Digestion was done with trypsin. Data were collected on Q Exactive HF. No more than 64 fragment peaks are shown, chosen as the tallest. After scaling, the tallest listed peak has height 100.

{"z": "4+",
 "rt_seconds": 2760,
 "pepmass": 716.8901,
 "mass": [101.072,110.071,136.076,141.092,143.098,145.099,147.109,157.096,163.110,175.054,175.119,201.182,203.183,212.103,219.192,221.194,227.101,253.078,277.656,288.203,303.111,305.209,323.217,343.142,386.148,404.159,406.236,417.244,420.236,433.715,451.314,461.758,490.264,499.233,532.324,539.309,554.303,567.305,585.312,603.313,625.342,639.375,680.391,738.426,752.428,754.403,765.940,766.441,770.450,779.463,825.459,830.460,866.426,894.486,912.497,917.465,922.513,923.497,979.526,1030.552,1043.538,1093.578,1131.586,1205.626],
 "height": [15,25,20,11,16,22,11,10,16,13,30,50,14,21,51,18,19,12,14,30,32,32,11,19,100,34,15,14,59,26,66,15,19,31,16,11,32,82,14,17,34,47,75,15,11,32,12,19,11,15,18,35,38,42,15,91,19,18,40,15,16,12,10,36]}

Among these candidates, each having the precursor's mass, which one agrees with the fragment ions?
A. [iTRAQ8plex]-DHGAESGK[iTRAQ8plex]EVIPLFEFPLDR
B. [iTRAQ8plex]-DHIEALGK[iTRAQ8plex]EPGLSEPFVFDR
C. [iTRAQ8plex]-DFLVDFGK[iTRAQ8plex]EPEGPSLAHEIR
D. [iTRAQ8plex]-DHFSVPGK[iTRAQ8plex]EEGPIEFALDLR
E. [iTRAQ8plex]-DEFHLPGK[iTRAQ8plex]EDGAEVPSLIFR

Answer: C ([iTRAQ8plex]-DFLVDFGK[iTRAQ8plex]EPEGPSLAHEIR).

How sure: 0.99
Ions assigned:
175.119 → y1
288.203 → y2
417.244 → y3
554.303 → y4
277.656 → y4^2+
625.342 → y5
738.426 → y6
825.459 → y7
922.513 → y8
461.758 → y8^2+
979.526 → y9
490.264 → y9^2+
1205.626 → y11
603.313 → y11^2+
912.497 → y14^2+
1043.538 → y16^2+
420.236 → b1
567.305 → b2
680.391 → b3
779.463 → b4
894.486 → b5
765.940 → b8^2+
830.460 → b9^2+
539.309 → a2
227.101 → int. EP
766.441 → int. FGK[iTRAQ8plex]E
110.071 → H immonium